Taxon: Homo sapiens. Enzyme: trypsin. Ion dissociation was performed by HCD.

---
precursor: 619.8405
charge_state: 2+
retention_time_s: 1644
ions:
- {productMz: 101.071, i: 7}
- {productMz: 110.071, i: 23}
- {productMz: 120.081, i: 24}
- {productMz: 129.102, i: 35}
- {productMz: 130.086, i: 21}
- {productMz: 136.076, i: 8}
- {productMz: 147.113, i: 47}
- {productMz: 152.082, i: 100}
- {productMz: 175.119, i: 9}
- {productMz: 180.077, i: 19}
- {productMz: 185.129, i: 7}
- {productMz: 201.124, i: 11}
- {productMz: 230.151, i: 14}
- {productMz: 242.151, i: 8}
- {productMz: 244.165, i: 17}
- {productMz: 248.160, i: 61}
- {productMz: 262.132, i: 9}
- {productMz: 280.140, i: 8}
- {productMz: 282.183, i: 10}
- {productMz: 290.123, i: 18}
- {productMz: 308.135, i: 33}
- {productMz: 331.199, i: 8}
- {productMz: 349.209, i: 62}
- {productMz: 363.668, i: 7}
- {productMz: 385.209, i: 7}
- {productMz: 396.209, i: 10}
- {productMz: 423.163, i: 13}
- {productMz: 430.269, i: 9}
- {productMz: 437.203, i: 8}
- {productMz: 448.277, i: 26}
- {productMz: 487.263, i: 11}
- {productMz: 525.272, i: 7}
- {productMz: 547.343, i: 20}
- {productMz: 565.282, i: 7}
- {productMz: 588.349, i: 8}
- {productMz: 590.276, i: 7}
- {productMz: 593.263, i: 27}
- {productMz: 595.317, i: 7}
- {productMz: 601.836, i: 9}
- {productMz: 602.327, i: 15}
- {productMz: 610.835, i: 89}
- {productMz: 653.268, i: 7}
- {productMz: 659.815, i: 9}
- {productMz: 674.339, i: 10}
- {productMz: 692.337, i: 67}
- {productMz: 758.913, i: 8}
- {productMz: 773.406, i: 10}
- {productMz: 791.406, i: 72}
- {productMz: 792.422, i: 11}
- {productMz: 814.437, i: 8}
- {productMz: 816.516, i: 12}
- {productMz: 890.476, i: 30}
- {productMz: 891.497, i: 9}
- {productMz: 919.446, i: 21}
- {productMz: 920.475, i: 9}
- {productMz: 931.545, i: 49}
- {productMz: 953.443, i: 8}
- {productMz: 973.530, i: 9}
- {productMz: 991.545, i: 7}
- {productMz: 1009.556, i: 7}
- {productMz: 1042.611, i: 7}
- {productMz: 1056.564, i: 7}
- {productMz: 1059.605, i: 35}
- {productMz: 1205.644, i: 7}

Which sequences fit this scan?
(ac)-HQDGLVVVTTK
Confidence in the match: 99%

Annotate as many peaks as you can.
immonium Q: 101.07
immonium H: 110.07
y1-H2O: 129.10
y1-NH3: 130.09
y1: 147.11
a1: 152.08
b1: 180.08
VT internal: 201.12
y2-H2O: 230.15
y2: 248.16
a2: 280.14
b2-H2O: 290.12
b2: 308.14
y3-H2O: 331.20
y3: 349.21
DGLV internal: 385.21
b7++: 396.21
b3: 423.16
y4-H2O: 430.27
y4: 448.28
b9-H2O++: 487.26
y5: 547.34
b5: 593.26
precursor-H2O++: 610.84
b6: 692.34
b7: 791.41
y8: 816.52
b8: 890.48
y9: 931.55
y10: 1059.61

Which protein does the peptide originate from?
Mucin-5AC (MUC5AC, P98088), residues 5485 to 5495.

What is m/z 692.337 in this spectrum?
The m/z 692.337 peak is b6, meaning the first 6 residues (HQDGLV), charge 1+.

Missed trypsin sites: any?
No site was missed.